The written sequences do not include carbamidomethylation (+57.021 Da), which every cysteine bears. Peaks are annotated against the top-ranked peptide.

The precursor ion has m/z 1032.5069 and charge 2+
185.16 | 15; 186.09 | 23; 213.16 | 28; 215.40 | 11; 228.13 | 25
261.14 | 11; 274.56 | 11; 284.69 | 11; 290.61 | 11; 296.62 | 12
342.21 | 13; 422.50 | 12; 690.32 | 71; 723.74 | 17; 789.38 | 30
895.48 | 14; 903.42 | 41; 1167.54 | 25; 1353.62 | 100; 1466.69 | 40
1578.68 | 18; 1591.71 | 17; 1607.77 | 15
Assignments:
mz,ion
690.32,y6
789.38,y7
903.42,y8
1167.54,y10
1353.62,y12
1466.69,y13
213.16,b2
342.21,b3
185.16,a2
186.09,int(GQ)
ID: VLEAGQLGETYNVGGWNEK (prob. 90%)
PTMs: none
Calculated mass: 2062.9960 Da
Mass error: +1.6 ppm
Intensity explained: 68%
Precursor neutral mass: 2062.999 Da

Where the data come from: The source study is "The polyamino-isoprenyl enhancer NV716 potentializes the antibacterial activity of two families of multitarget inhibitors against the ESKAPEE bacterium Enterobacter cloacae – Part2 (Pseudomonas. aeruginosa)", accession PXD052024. Sampled organism(s): Pseudomonas aeruginosa BWHPSA046. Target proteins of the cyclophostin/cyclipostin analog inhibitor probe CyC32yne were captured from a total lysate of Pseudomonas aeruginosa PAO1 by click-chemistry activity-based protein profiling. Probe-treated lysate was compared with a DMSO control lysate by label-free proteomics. Conditions of this sample: strain: PAO1; material: total cell lysate; extract: streptavidin enrichment of desthiobiotin-clicked proteins. The peptides result from digestion with trypsin. The instrument in this experiment was Q Exactive Plus. The peak lists were processed by MaxQuant, which moves fragments of known charge to their 1+ m/z.